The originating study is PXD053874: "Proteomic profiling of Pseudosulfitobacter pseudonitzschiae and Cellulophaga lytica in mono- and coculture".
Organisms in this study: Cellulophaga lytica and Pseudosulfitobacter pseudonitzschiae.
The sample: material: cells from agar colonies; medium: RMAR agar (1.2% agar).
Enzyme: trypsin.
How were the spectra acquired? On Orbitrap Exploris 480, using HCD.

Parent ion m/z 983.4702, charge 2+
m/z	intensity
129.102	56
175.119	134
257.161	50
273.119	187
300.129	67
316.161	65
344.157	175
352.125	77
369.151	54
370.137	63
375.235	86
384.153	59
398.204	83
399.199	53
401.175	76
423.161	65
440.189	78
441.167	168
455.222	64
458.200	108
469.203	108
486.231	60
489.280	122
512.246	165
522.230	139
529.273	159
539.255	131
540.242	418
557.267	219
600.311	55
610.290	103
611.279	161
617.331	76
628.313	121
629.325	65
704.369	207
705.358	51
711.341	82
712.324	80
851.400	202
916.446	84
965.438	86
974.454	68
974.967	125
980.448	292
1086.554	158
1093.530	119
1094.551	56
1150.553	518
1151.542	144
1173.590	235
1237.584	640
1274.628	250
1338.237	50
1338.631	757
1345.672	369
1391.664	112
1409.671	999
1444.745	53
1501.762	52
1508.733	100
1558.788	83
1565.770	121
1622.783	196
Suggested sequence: ASNAGGVATSGLEM[Oxidation]SQNSLR (0.99)
Modified residues: oxidation on M14 | Chemical formula: C77H132N26O32S | Monoisotopic mass: 1964.9222 Da | Precursor error: +1.9 ppm | Bonds covered: 16 of 19 | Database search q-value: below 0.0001 | Source protein: Glutamate dehydrogenase (Celly_1066, F0REU0) | Residues: 370-389 | Organism: Cellulophaga lytica | Observed mass: 1964.926 Da
Annotation: y1 = 175.119 | y3 = 375.235 | y4 = 489.280 | y5 = 617.331 | y6 = 704.369 | y7 = 851.400 | y8 = 980.448 | y9 = 1093.530 | y10 = 1150.553 | y11 = 1237.584 | y12 = 1338.631 | y13 = 1409.671 | y14 = 1508.733 | y15 = 1565.770 | y16 = 1622.783 | b3 = 273.119 | b4 = 344.157 | b5 = 401.175 | b6 = 458.200 | b7 = 557.267 | y5-17 = 600.311 | y8-64 = 916.446 | y10-64 = 1086.554 | y11-64 = 1173.590 | y12-64 = 1274.628 | y13-64 = 1345.672 | y13-18 = 1391.664 | y14-64 = 1444.745 | y15-64 = 1501.762 | y16-64 = 1558.788 | b5-17 = 384.153 | b6-18 = 440.189 | b7-18 = 539.255 | b7-17 = 540.242 | b8-18 = 610.290 | b8-17 = 611.279 | b9-18 = 711.341 | b9-17 = 712.324 | a4 = 316.161 | a7 = 529.273 | internal NAGG = 300.129